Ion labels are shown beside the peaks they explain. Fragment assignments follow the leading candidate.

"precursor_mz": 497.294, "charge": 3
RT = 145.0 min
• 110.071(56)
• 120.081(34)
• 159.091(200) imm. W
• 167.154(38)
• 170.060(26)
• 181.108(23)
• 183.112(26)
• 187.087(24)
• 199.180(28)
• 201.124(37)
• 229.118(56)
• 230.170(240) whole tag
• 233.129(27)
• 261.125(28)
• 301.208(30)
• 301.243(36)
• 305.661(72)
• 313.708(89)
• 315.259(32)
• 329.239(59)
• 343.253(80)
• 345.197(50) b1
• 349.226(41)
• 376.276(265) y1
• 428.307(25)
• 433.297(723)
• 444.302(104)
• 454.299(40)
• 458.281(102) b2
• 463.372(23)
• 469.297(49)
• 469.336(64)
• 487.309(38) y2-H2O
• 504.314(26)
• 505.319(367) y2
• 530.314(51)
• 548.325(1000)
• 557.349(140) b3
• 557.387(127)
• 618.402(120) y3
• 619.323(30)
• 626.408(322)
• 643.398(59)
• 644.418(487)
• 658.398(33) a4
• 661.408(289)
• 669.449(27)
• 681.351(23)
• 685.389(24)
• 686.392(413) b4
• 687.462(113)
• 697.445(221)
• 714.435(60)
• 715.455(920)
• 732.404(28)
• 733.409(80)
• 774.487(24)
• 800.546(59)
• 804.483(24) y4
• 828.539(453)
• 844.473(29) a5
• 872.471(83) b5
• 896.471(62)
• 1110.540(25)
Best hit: (+229.16)-DLVEWLEK(+229.16) (0.99)
Calculated monoisotopic mass: 1488.8594 Da
Matched intensity: 25%
Bonds covered: 7 of 7
Source protein: Acetyl-CoA carboxylase 1 (ACACA, A0ABI8ACI9)
Taxon: Felis catus
Precursor neutral mass: 1488.860 Da
Another precursor seems to contribute: (+229.16)-LTLSALLDGK(+229.16), charge 3, m/z 496.98; its peaks: y2 at 433.30; b2 at 444.30; y3 at 548.33; b3 at 557.39; b4 at 644.42; y4 at 661.41; b5 at 715.46; y5 at 774.49; b6 at 828.54

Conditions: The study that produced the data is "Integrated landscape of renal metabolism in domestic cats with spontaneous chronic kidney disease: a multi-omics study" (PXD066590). The sample originates from Felis catus. Recorded for this sample: material: kidney medulla. Enzymatic digestion was performed using trypsin. The mass spectrometer used for acquisition was Orbitrap Fusion Lumos.